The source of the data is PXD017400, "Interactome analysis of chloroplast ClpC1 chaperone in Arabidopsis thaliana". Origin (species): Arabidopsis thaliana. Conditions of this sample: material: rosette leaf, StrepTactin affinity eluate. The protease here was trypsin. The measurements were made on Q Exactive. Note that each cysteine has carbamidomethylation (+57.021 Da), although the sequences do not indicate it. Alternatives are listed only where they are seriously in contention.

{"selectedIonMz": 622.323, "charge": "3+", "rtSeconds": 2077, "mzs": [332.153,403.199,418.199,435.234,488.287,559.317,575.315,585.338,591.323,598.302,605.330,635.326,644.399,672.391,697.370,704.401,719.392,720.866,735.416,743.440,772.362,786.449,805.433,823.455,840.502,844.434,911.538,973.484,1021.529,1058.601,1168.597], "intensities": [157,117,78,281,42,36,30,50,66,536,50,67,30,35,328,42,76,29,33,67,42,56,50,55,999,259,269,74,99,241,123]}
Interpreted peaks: 435.234: y3, 591.323: b5, 598.302: y4, 697.370: y5, 704.401: b6, 844.434: y6, 973.484: y7, 1021.529: b9, 1168.597: b10
Hits:
1) GKYIELTSEFVYPYR, 99%
Modified residues: none
Chemical formula: C89H129N19O25
Theoretical neutral mass: 1863.9407 Da
Share of listed intensity explained: 41%
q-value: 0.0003
Order taken from the database: G1-E5, T7-S8, P13-R15